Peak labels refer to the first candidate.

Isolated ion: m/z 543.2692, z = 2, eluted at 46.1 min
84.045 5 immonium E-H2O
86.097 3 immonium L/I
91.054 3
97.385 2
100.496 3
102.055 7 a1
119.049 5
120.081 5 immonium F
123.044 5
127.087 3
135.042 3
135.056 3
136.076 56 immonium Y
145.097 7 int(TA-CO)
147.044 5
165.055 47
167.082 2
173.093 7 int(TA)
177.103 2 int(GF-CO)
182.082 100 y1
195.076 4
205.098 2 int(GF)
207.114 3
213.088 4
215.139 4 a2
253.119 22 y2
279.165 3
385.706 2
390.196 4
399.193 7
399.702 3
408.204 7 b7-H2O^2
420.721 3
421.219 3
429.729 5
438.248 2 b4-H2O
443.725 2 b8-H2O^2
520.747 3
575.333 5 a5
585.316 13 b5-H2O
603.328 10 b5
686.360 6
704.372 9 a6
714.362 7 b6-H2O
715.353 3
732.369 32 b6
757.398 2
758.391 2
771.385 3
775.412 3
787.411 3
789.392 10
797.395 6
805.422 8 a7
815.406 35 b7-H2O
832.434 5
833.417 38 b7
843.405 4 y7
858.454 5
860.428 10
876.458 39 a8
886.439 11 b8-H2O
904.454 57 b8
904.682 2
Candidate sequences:
1. EIRGFETAY	0.99
Modifications: none
Molecular formula: C49H72N12O16
Precursor mass error: +4.5 ppm
Protein match: N-acetylgalactosaminyltransferase 7 (GALNT7, Q86SF2)
Measured neutral mass: 1084.524 Da

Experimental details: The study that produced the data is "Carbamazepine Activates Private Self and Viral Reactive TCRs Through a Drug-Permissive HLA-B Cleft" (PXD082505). This sample is of Homo sapiens origin. Experimental condition: strain: 721.221 B-lymphoblastoid cell line (monoallelic HLA); material: cells; genotype: HLA-B*15:02; treatment: no drug; extract: HLA class I-bound peptides (W6/32 immunoprecipitation, acid elution). No digest: the peptides were measured without adding a protease. Peptides were fragmented with HCD and the spectra were recorded on Orbitrap Fusion.